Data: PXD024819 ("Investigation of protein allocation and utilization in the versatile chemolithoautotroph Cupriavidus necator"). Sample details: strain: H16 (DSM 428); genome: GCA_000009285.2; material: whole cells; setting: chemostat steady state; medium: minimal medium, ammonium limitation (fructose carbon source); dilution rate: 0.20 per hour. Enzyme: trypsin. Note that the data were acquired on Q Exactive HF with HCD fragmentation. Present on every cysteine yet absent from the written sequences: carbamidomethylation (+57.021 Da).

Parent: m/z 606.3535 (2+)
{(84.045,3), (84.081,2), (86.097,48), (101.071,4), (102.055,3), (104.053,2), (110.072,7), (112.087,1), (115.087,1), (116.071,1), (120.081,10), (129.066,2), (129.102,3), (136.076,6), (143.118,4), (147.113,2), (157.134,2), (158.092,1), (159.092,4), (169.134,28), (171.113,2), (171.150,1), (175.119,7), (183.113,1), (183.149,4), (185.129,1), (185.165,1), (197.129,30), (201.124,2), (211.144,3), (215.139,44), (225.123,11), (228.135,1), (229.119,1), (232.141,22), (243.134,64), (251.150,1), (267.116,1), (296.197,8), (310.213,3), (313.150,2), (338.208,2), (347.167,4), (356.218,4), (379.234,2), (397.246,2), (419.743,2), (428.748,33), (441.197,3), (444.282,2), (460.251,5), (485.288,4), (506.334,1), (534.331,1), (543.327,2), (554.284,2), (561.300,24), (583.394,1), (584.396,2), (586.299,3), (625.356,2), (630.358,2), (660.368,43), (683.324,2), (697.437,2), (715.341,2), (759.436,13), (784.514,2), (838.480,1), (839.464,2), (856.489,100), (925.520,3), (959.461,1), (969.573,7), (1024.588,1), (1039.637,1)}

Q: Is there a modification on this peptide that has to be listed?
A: Negative.

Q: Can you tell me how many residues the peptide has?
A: Its length is 11 residues.

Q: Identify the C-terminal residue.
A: Arginine, written R.

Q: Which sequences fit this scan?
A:
1. ELLPVVTIDGR [99%]

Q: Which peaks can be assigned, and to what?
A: 84.045: E-H2O immonium, 86.097: L/I immonium, 102.055: a1, 112.087: R-NH3 immonium, 158.092: y1-NH3, 169.134: internal PV-CO, 175.119: y1, 183.113: internal VT-H2O, 183.149: internal LP-CO, 197.129: internal PV, 201.124: internal VT, 211.144: internal LP, 215.139: a2, 225.123: b2-H2O, 229.119: internal ID, 232.141: y2, 243.134: b2, 296.197: internal PVV, 310.213: internal LPV, 338.208: b3-H2O, 347.167: y3, 356.218: b3, 397.246: internal PVVT, 419.743: y8-H2O²⁺, 428.748: y8²⁺, 460.251: y4, 485.288: y9²⁺, 534.331: b5-H2O, 561.300: y5, 625.356: internal PVVTID, 660.368: y6, 759.436: y7, 838.480: y8-H2O, 839.464: y8-NH3, 856.489: y8, 969.573: y9

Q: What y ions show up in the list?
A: y1, y2, y3, y4, y5, y6, y7, y8 and y9.

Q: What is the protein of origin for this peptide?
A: Aminotransferase class IV (Putative D-alanine transaminase) (dat, Q0K8R2), residues 247 to 257.

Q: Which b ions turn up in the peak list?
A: b2 and b3.

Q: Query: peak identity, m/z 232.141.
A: You are looking at y2 at m/z 232.141, which corresponds to the last 2 residues (GR), charge 1+.